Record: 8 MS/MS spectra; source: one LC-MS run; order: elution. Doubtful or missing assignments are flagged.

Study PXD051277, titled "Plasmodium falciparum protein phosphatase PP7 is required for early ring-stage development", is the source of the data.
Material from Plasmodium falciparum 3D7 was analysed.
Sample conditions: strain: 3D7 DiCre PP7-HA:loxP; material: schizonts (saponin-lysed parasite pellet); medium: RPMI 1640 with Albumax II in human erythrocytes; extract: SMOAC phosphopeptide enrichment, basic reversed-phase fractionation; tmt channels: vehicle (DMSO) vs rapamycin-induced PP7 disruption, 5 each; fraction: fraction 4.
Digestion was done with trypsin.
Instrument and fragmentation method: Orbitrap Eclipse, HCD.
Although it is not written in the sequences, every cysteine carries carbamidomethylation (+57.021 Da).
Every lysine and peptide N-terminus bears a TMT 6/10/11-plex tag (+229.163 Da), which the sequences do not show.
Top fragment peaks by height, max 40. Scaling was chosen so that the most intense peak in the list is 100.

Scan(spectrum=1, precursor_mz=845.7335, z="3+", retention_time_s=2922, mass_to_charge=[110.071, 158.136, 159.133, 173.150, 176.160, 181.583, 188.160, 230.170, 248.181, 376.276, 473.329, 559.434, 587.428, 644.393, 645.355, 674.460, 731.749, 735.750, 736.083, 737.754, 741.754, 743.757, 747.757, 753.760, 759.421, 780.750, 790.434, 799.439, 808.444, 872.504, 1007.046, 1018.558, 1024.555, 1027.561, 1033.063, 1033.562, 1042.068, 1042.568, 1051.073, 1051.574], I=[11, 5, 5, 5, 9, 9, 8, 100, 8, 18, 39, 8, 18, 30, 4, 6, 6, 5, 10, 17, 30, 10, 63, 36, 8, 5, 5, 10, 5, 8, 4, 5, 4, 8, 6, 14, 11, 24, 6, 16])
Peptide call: KSS[Phospho]T[Phospho]GS[Phospho]SSSRLDGNPK
Match probability: 15%
Runners-up: KSS[Phospho]TGSSS[Phospho]S[Phospho]RLDGNPK - 5%; KSS[Phospho]TGSS[Phospho]S[Phospho]SRLDGNPK - 5%; KSS[Phospho]TGS[Phospho]SSS[Phospho]RLDGNPK - 5%
The peaks do not settle the modification site.
Ions assigned, taking the likeliest candidate: 230.17: cleaved tag, 376.28: y1, 473.33: y2, 559.43: a1, 587.43: b1, 644.39: y4, 645.36: y10^2+, 674.46: b2, 759.42: y5, 872.50: y6

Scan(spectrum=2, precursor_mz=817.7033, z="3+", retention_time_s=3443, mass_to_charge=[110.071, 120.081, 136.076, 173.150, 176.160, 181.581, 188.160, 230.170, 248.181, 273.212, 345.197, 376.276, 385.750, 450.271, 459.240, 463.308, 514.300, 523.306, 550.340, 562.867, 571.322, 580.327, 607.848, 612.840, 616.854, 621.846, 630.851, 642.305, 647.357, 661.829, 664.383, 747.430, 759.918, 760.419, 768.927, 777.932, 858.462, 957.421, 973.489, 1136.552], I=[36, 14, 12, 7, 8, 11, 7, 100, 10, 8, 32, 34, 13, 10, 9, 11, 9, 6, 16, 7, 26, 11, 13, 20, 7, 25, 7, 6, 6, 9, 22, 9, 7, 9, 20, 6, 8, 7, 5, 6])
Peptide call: N[Deamidated]NS[Phospho]NSNNFIYDGHNSSK
Match probability: 85%
Modifications: deamidation on N1 and phosphorylation on S3 | Molecular formula: C94[13C]8H154N27[15N]2O39P | Theoretical neutral mass: 2450.0905 Da | Source protein: non-specific serine/threonine protein kinase (PF3D7_0302100, O77306)
Ions assigned: 110.07: immonium H, 120.08: immonium F, 136.08: immonium Y, 230.17: cleaved tag, 345.20: b1, 376.28: y1, 459.24: b2, 463.31: y2, 550.34: y3, 642.31: b4-H3PO4, 647.36: y4-NH3, 664.38: y4, 858.46: y6, 957.42: b7-H3PO4, 973.49: y7, 1136.55: y8

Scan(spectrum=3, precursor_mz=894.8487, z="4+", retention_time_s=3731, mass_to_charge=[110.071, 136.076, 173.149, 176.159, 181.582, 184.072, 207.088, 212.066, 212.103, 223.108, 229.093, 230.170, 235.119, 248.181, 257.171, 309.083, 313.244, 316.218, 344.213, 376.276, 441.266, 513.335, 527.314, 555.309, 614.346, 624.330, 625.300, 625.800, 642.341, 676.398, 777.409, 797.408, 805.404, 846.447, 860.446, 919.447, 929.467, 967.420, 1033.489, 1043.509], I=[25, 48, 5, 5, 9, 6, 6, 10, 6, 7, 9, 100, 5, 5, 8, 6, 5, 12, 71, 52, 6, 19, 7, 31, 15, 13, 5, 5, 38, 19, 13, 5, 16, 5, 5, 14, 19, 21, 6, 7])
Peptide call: NPNSYNNNNNMNSYYS[Phospho]HNS[Phospho]S[Phospho]DYHK
Match probability: 15%
Runners-up: NPNSYNNNNNMNS[Phospho]YYSHNS[Phospho]S[Phospho]DYHK - 10%; NPNSYNNNNNMNS[Phospho]YYS[Phospho]HNSS[Phospho]DYHK - 10%; NPNSYNNNNNMNSYY[Phospho]SHNS[Phospho]S[Phospho]DYHK - 10%
The peaks do not settle the modification site.
Ions assigned, taking the likeliest candidate: 110.07: immonium H, 136.08: immonium Y, 212.10: PN internal, 229.09: NN internal, 230.17: cleaved tag, 257.17: y2^2+, 316.22: a1, 344.21: b1, 376.28: y1, 441.27: b2, 513.34: y2, 527.31: a3, 555.31: b3, 614.35: a4, 624.33: b4-H2O, 642.34: b4, 676.40: y3, 777.41: a5, 805.40: b5, 860.45: y5-H3PO4, 919.45: b6, 1033.49: b7

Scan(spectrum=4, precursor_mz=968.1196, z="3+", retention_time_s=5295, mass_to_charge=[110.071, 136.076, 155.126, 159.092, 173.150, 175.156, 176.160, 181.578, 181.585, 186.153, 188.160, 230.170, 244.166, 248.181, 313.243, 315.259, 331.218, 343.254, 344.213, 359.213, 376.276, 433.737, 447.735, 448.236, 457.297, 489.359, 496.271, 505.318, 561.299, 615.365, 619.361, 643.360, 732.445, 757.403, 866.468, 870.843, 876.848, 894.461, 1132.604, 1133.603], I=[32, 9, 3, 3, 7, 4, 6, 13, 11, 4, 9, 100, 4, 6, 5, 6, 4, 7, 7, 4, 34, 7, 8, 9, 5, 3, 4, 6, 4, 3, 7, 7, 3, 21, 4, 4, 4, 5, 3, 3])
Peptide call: LNGENHLNSS[Phospho]S[Phospho]INPSSELNEK via the M+1 peak
Match probability: 35%
Runners-up: LNGENHLNS[Phospho]SS[Phospho]INPSSELNEK via the M+1 peak - 25%; LNGENHLNS[Phospho]S[Phospho]SINPSSELNEK via the M+1 peak - 25%
The peaks do not settle the modification site.
Source protein: Uncharacterized protein (PF3D7_1349600, A0A5K1K8Z5)
Ions assigned, taking the likeliest candidate: 110.07: immonium H, 230.17: cleaved tag, 315.26: a1, 343.25: b1, 376.28: y1, 447.74: b6^2+, 448.24: b6^2+ M+1, 457.30: b2, 505.32: y2, 561.30: b8^2+, 615.37: a4, 619.36: y3, 643.36: b4, 732.45: y4, 757.40: b5, 866.47: a6, 894.46: b6, 1132.60: y8, 1133.60: y8 M+1

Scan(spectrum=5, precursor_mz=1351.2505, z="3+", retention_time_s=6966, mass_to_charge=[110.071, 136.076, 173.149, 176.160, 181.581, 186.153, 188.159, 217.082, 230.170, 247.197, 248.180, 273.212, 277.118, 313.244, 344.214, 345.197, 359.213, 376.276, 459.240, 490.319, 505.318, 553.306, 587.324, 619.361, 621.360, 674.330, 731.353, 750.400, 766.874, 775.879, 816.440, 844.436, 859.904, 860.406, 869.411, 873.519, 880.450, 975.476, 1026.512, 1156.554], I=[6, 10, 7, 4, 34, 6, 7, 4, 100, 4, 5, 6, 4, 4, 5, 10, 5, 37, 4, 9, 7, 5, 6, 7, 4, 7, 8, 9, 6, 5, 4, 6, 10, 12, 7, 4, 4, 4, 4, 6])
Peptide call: DNGKYS[Phospho]NSEDADM[Oxidation]VGYES[Phospho]ANIEFEMNEK via the M+2 peak
Match probability: 50%
Runners-up: DNGKYS[Phospho]NSEDADM[Oxidation]VGY[Phospho]ESANIEFEMNEK via the M+2 peak - 20%; DNGKYSNS[Phospho]EDADM[Oxidation]VGYES[Phospho]ANIEFEMNEK via the M+2 peak - 5%
The peaks do not settle the modification site.
Ions assigned, taking the likeliest candidate: 136.08: immonium Y, 230.17: cleaved tag, 345.20: b1, 376.28: y1, 459.24: b2, 505.32: y2, 553.31: b6-H3PO4^2+, 619.36: y3, 750.40: y4, 775.88: b10-H3PO4^2+, 873.52: b4, 1026.51: y6

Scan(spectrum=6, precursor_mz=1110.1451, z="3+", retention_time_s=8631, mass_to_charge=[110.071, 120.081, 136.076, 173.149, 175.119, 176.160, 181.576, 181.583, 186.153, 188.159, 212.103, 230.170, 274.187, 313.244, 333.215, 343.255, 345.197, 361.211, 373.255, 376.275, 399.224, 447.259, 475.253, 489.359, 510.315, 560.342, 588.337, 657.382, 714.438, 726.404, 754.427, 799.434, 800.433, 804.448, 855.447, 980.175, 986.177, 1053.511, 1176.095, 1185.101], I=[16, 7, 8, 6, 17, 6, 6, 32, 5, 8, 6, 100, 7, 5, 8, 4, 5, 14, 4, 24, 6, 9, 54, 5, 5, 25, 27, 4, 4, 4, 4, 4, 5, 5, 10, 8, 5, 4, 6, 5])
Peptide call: MNIPNFES[Phospho]ADT[Phospho]LKT[Phospho]DES[Phospho]FHVVR
Match probability: 85%
Modifications: phosphorylation on S8, phosphorylation on T11, phosphorylation on T14 and phosphorylation on S17 | Molecular formula: C127[13C]8H216N32[15N]2O53P4S | Theoretical neutral mass: 3327.4132 Da | Source protein: Protein phosphatase PPM12, putative (PF3D7_0704800, Q8IC22)
Ions assigned: 110.07: immonium H, 120.08: immonium F, 175.12: y1, 212.10: PN internal, 230.17: cleaved tag, 274.19: y2, 333.22: a1, 361.21: b1, 373.26: y3, 447.26: a2, 475.25: b2, 510.32: y4, 560.34: a3, 588.34: b3, 657.38: y5, 726.40: y6-H3PO4, 799.43: b5, 855.45: y7-H3PO4

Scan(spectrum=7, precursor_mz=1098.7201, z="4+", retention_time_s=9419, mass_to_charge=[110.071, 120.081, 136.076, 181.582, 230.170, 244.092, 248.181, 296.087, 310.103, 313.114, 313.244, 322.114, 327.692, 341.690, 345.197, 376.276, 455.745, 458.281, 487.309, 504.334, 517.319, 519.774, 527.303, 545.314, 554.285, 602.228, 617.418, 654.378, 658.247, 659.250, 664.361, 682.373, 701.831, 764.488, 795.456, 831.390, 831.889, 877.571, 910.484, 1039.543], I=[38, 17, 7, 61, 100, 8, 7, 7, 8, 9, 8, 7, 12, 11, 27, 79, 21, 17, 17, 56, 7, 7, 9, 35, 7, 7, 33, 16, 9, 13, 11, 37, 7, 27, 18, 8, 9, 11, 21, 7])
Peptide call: DISHIDQS[Phospho]QS[Phospho]NENPFIHS[Phospho]DIQS[Phospho]DQDDLFIQK
Match probability: 85%
Modifications: phosphorylation on S8, phosphorylation on S10, phosphorylation on S18 and phosphorylation on S22 | Molecular formula: C170[13C]8H277N45[15N]2O74P4 | Theoretical neutral mass: 4390.8517 Da | Source protein: ATP-dependent RNA helicase (PF3D7_1418900, C6S3H8)
Ions assigned: 110.07: immonium H, 120.08: immonium F, 230.17: cleaved tag, 244.09: DQ internal, 341.69: b4^2+, 345.20: b1, 376.28: y1, 455.75: b6^2+, 458.28: b2, 487.31: y2-NH3, 504.33: y2, 517.32: a3, 519.77: b7^2+, 527.30: b3-H2O, 545.31: b3, 554.29: b8-H3PO4^2+, 617.42: y3, 654.38: a4, 664.36: b4-H2O, 682.37: b4, 764.49: y4, 795.46: b5, 877.57: y5, 910.48: b6

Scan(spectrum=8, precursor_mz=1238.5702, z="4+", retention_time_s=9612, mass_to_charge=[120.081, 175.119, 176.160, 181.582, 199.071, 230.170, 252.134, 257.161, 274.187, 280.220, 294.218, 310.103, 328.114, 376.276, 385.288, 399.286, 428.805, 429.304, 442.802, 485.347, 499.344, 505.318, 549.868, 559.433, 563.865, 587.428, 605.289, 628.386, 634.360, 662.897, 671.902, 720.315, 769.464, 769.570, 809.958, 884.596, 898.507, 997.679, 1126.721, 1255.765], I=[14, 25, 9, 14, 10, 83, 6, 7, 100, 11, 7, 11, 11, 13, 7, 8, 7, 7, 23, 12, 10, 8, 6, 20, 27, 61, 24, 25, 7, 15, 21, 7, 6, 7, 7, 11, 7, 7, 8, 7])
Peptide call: KPLSIEESFENS[Phospho]EES[Phospho]EES[Phospho]VADIQQLEEKVDESDVR
Match probability: 40%
Runners-up: KPLSIEES[Phospho]FENS[Phospho]EESEES[Phospho]VADIQQLEEKVDESDVR - 10%; KPLSIEES[Phospho]FENSEES[Phospho]EES[Phospho]VADIQQLEEKVDESDVR - 10%; KPLSIEES[Phospho]FENS[Phospho]EES[Phospho]EESVADIQQLEEKVDESDVR - 10%
The peaks do not settle the modification site.
Ions assigned, taking the likeliest candidate: 120.08: immonium F, 175.12: y1, 230.17: cleaved tag, 257.16: y2-NH3, 274.19: y2, 294.22: b1^2+, 399.29: b3^2+, 442.80: b4^2+, 499.34: b5^2+, 559.43: a1, 563.87: b6^2+, 587.43: b1, 605.29: y5, 628.39: b7^2+, 662.90: b8-H2O^2+, 671.90: b8^2+, 720.32: y6, 769.57: a3, 809.96: b10^2+, 884.60: b4, 997.68: b5, 1126.72: b6, 1255.77: b7